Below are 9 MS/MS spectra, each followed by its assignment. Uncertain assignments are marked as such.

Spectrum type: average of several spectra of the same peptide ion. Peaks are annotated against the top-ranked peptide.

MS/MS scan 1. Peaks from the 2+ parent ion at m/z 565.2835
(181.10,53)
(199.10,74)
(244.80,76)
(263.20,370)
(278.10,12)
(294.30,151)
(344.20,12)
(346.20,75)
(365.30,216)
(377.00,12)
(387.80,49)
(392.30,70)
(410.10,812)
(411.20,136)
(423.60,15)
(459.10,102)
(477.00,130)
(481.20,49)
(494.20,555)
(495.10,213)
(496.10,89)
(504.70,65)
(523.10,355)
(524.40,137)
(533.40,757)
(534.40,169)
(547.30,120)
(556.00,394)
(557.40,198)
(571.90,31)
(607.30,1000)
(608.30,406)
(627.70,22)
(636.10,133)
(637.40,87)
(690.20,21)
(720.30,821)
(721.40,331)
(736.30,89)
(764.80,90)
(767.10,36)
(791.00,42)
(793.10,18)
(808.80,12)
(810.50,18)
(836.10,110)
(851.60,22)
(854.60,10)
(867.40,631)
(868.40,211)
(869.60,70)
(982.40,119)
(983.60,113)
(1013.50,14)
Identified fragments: y(2) +FK (294.30), y(3) +A (365.30), y(4) +E (494.20), y(5) +I (607.30), y(6) +I (720.30), y(7) +F (867.40), y(8) +D (982.40), b(2) +M(ox)D (263.20), b(3) +F (410.10), b(4) +I (523.10), b(5) +I (636.10), b(7) +EA (836.10), b(3)-H2O (392.30), parent-H2O(2+) (556.00), b(3) isotope (411.20), y(4) isotope (495.10), y(5) isotope (608.30), y(6) isotope (721.40), y(7) isotope (868.40)
Putative peptide: M(ox)DFIIEAFK
P(correct): 99%
Calculated monoisotopic mass: 1128.5525 Da
Organism: Escherichia coli

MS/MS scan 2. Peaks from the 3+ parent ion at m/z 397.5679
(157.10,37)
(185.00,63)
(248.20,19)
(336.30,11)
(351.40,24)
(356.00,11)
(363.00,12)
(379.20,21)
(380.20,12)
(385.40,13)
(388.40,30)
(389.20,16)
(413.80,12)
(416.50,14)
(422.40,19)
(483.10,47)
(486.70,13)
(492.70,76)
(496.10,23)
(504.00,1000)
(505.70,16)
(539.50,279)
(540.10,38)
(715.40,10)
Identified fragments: y(8)(2+) (504.00), y(9)(2+) +A (539.50), b(2) +LA (185.00), b(7)(2+) (388.40), b(7)-H2O(2+) (379.20)
Putative peptide: LAYQLADKLR
P(correct): 99%
Calculated monoisotopic mass: 1189.6819 Da
Organism: Escherichia coli

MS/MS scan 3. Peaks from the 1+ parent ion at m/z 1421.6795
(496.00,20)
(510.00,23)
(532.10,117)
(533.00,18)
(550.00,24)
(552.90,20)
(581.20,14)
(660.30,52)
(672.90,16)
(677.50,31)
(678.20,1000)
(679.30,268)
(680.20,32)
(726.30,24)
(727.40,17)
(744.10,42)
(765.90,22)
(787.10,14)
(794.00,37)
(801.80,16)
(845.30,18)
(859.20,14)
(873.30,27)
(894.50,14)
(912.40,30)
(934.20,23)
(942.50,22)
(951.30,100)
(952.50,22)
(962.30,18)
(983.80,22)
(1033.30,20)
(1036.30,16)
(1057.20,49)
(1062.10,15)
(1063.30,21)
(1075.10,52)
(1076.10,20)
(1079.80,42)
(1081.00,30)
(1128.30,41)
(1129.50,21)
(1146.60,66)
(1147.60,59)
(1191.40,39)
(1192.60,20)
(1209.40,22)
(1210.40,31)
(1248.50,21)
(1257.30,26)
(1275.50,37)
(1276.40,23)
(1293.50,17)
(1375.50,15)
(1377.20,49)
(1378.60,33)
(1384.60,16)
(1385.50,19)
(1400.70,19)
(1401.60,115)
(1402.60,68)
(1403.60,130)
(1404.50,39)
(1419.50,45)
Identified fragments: y(6) (678.20), y(9) +GTD (951.30), parent-H2O (1403.60), y(6) isotope (679.30)
Putative peptide: LVEEGTDPAYAEK
P(correct): 99%
Calculated monoisotopic mass: 1420.6722 Da
Organism: Escherichia coli

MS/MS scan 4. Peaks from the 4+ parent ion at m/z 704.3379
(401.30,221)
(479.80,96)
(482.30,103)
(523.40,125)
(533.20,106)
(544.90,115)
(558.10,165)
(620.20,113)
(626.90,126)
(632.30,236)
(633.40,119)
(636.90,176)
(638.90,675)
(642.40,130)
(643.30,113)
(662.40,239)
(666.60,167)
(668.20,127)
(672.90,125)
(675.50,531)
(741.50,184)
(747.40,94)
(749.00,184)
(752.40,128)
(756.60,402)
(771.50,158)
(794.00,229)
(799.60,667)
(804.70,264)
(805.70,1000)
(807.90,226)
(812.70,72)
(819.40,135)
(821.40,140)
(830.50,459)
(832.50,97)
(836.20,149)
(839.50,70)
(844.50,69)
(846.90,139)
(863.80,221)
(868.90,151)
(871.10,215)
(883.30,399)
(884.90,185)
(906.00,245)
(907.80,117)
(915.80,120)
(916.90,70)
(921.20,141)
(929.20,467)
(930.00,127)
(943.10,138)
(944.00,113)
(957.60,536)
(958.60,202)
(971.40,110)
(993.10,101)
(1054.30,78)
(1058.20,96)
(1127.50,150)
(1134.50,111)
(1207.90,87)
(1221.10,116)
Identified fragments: y(3) +PER (401.30), y(7) (830.50), y(24)(3+) (844.50), b(6) (632.30), b(18)(2+) (929.20), b(19)(2+) +G (957.60), b(20)(2+) +A (993.10), b(24)(2+) (1207.90), y(7)-H2O (812.70), y(13)-H2O(2+) (675.50), b(7)-NH3 (752.40), b(6) isotope (633.40)
Putative peptide: LLGSFNHGSMANAM(ox)PQALGAQATEPER
P(correct): 65%
Lower-ranked matches: LLGSFNHGSM(ox)ANAMPQALGAQATEPER (25%)
Organism: Escherichia coli

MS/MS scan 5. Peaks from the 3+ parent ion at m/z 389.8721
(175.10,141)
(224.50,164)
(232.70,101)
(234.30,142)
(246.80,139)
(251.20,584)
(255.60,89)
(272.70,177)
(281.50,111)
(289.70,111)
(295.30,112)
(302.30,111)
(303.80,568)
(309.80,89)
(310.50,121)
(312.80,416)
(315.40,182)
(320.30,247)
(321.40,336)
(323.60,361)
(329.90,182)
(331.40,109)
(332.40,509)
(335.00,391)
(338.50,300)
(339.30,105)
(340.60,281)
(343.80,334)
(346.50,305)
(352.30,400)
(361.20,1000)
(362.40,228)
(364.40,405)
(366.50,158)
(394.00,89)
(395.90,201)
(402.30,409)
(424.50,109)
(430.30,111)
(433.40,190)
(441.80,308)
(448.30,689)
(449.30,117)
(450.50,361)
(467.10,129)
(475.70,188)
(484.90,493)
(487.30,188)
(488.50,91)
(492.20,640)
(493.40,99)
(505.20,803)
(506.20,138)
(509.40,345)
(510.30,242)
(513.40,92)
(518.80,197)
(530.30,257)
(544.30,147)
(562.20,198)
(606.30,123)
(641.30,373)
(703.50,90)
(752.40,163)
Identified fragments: y(1) +R (175.10), y(2) +W (361.20), y(3) +S (448.30), y(4) +G (505.20), y(5) +G (562.20), y(6)(2+) +N (338.50), b(2) +LH (251.20), b(3) +L (364.40), b(4) +Q (492.20), b(4)(2+) (246.80), b(5) +N (606.30), b(5)(2+) (303.80), b(6)(2+) +G (332.40), y(4)-H2O (487.30), y(2) isotope (362.40), y(3) isotope (449.30), b(4) isotope (493.40), y(4) isotope (506.20)
Putative peptide: LHLQNGGSWR
P(correct): 99%
Calculated monoisotopic mass: 1166.5945 Da
Organism: Escherichia coli

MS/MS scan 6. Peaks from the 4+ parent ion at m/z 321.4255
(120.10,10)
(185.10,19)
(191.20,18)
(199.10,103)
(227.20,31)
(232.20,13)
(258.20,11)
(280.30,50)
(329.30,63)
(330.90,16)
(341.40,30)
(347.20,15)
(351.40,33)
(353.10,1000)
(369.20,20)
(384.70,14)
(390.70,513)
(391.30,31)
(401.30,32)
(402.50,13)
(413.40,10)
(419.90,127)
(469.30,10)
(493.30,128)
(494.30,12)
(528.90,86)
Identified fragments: y(3) +HGR (369.20), y(7)(2+) (419.90), y(8)(2+) +F (493.30), y(8)(3+) (329.30), y(9)(2+) +A (528.90), y(9)(3+) (353.10), y(10)(3+) +I (390.70), b(2) +II (227.20), a(2) (199.10)
Putative peptide: IIAFHNAFHGR
P(correct): 99%
Calculated monoisotopic mass: 1281.6731 Da
Organism: Escherichia coli

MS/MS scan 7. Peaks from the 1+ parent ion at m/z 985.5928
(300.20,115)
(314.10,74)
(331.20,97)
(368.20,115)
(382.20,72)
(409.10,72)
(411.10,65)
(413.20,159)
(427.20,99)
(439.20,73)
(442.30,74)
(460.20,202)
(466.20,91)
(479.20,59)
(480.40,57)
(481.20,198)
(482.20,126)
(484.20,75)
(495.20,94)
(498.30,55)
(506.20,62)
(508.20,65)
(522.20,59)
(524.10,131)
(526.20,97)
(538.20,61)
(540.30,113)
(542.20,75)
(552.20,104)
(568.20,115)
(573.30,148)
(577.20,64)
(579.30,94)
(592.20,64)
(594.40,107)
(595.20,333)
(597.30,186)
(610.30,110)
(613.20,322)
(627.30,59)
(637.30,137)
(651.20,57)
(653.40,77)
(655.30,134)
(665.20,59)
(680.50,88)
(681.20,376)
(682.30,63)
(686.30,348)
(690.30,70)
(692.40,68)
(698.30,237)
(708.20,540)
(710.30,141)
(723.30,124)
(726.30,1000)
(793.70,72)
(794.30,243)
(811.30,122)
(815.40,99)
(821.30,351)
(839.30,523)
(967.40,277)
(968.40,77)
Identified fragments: y(3) +ALK (331.20), y(4) +E (460.20), y(5) +L (573.30), y(6) +L (686.30), y(7) +E (815.40), b(4) (413.20), b(5) +L (526.20), b(6) +E (655.30), b(7) +A (726.30), b(8) +L (839.30), b(5)-H2O (508.20), b(6)-H2O (637.30), b(7)-H2O (708.20), b(8)-H2O (821.30), a(7) (698.30)
Putative peptide: LGELLEALK
P(correct): 99%
Calculated monoisotopic mass: 984.5855 Da
Organism: Escherichia coli

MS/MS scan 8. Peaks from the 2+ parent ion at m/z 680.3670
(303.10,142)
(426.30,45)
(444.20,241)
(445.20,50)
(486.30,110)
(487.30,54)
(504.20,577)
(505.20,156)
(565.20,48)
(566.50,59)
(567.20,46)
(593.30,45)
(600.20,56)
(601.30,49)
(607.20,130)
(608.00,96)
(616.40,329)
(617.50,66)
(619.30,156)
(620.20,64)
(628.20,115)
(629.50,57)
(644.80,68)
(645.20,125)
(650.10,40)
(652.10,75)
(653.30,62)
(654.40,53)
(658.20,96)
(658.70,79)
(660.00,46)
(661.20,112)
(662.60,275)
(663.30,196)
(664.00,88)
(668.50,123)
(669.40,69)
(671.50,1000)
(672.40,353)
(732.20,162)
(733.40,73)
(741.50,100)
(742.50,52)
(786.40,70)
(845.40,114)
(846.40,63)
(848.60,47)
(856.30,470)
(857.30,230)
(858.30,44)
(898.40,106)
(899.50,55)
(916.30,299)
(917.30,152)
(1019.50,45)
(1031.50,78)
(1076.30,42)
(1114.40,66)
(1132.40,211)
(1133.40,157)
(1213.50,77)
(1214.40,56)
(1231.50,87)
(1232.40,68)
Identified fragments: y(4) (504.20), y(5) +D (619.30), y(6) +L (732.20), y(7) +L (845.40), y(8) +A (916.30), y(9) +D (1031.50), y(10) +T (1132.40), y(11) +V (1231.50), y(11)(2+) (616.40), b(4) (444.20), b(6) +AL (628.20), b(8) +LD (856.30), b(9) +Y (1019.50), b(10) +G (1076.30), y(8)-H2O (898.40), y(10)-H2O (1114.40), a(6) (600.20), b(11)(2+) or y(11)-H2O(2+) (607.20), parent-H2O(2+) (671.50), b(4) isotope (445.20), y(4) isotope (505.20), y(5) isotope (620.20), y(7) isotope (846.40), b(8) isotope (857.30), y(8)-H2O isotope (899.50), y(8) isotope (917.30), y(10) isotope (1133.40), y(11) isotope (1232.40)
Putative peptide: KVTDALLDYGHK
P(correct): 99%
Calculated monoisotopic mass: 1358.7194 Da
Organism: Escherichia coli

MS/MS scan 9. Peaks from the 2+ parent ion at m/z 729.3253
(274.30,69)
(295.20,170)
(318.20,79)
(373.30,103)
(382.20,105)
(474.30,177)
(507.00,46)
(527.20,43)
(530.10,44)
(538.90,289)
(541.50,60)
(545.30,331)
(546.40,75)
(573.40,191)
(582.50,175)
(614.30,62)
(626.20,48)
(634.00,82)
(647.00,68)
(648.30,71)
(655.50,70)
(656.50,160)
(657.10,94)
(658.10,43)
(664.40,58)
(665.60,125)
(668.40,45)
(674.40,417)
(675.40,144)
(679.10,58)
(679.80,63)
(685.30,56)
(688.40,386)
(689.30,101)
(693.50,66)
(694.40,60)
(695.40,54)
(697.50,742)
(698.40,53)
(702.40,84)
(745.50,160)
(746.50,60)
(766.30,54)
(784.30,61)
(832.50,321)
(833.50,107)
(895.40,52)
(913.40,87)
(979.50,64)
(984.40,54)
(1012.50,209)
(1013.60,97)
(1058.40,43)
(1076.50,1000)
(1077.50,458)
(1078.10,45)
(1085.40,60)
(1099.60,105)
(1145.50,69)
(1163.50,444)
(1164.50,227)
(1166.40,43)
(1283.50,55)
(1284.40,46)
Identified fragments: y(2) +VR (274.30), y(3) +V (373.30), y(4) +T (474.30), y(5) +A (545.30), y(6) +E (674.40), y(7) +A (745.50), y(8) +S (832.50), y(9) +M(ox) (979.50), y(10) +P (1076.50), y(10)(2+) (538.90), y(11) +S (1163.50), y(11)(2+) (582.50), b(2) +M(ox)M(ox) (295.20), b(3) +S (382.20), b(5) +PM(ox) (626.20), b(7) +SA (784.30), b(8) +E (913.40), b(9) +A (984.40), b(10) +T (1085.40), b(12) +VV (1283.50), y(11)-H2O (1145.50), y(11)-H2O(2+) (573.40), b(7)-H2O (766.30), b(8)-H2O (895.40), b(11)-H2O (1166.40), a(6) (685.30), y(5) isotope (546.40), y(6) isotope (675.40), y(7) isotope (746.50), y(8) isotope (833.50), y(10) isotope (1077.50), y(11) isotope (1164.50), b(12) isotope (1284.40)
Putative peptide: M(ox)M(ox)SPM(ox)SAEATVVR
P(correct): 99%
Calculated monoisotopic mass: 1456.6360 Da
Organism: Escherichia coli

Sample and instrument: The sample material stems from Escherichia coli. The peptide ions were fragmented by CID. Fragment masses are of low resolution, good to about 0.5 m/z.